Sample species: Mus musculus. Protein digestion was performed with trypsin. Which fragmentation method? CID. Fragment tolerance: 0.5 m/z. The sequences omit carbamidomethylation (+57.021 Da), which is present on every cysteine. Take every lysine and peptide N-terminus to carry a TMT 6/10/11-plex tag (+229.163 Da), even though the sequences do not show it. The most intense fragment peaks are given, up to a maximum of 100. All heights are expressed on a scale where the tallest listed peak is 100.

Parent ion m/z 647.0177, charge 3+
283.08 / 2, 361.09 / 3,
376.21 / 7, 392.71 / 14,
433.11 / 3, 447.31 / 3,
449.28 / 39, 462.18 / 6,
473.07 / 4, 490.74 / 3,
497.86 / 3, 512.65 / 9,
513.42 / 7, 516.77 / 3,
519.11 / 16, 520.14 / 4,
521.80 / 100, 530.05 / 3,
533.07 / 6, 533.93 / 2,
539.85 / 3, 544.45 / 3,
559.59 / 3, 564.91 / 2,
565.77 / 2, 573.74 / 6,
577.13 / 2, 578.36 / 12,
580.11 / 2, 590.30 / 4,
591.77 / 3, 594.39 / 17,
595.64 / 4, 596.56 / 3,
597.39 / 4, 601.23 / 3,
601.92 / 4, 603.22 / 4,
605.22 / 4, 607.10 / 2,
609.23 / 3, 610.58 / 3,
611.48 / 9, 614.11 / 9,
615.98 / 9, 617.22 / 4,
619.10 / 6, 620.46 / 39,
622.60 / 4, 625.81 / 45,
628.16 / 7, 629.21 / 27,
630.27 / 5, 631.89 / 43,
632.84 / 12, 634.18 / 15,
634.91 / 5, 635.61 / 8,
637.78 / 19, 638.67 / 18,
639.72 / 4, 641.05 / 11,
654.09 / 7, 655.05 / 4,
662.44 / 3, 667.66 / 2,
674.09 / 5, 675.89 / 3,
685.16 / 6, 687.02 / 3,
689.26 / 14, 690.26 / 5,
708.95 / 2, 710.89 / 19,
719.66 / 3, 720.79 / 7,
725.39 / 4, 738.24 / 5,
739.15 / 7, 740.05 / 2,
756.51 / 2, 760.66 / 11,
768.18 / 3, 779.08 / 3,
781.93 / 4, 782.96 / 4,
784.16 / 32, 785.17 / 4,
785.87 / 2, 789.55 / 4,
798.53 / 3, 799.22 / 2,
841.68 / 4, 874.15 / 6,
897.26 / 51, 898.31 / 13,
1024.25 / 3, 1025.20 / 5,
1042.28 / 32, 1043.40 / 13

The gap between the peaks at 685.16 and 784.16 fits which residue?
Spacing 99.00 -> valine (V), residue mass 99.07.

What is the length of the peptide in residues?
The peptide has 16 residues.

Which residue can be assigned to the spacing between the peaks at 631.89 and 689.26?
That is a gap of 57.37, so it matches glycine (G) (residue mass 57.02).

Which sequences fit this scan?
PGDWVIPANAGLGTWR (prob. 99%)

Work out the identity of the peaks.
521.80 -> y10++ | 897.26 -> b6 | 625.81 -> b10++ | 631.89 -> y5 | 449.28 -> b6++ | 784.16 -> b5 | 1042.28 -> y10 | 710.89 -> b12++ | 519.11 -> y4 | 689.26 -> y6 | 392.71 -> b5++ | 898.31 -> b6 iso1 | 1043.40 -> y10 iso1 | 578.36 -> y11++ | 632.84 -> y5 iso1 | 641.05 -> p-H2O+++ | 512.65 -> y10-H2O++ | 614.11 -> y5-H2O | 462.18 -> y3 | 685.16 -> b4 | 690.26 -> y6 iso1 | 520.14 -> y4 iso1 | 785.17 -> b5 iso1 | 361.09 -> y2